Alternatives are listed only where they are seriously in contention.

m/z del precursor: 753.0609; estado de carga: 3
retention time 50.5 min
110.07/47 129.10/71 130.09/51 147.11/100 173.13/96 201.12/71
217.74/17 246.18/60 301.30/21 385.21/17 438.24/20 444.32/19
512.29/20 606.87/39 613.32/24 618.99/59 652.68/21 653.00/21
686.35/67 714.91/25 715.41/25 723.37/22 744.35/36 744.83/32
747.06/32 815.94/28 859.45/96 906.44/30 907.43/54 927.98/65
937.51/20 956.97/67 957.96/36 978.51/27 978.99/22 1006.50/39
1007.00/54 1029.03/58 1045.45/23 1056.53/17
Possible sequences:
1) TVTTHSSDSEVPSRVTEVVVK, confident
PTMs: none
Calculated mass: 2256.1598 Da
Precursor error: +0.5 ppm
Intensity explained: 75%
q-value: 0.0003
Protein: Clusterin (Clu, Q06890)
Residues: 387-407
Measured neutral mass: 2256.161 Da
Order taken from the database: T1-V2, S7-D8, S9-E10, V11-E17
Fragment assignments:
ion	m/z
imm H	110.07
y1-H2O	129.10
y1-NH3	130.09
y1	147.11
y3(2+)	173.13
b2	201.12
y2	246.18
b4-H2O	385.21
y4	444.32
y11(2+)	606.87
y19(3+)	686.35
y13(2+)	714.91
y13(2+) iso1	715.41
precursor-H2O(3+)	747.06
y15(2+)	815.94
y16(2+)	859.45
b17(2+)	907.43
y17(2+)	927.98
b18(2+)	956.97
y18(2+)	978.51
b19(2+)	1006.50
b19(2+) iso1	1007.00
y19(2+)	1029.03
b10	1045.45

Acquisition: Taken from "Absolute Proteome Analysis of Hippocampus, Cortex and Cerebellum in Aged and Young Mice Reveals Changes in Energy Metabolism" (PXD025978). The sample originates from Mus musculus. The proteins had been digested by trypsin. Spectra from Q Exactive HF, fragmentation method HCD.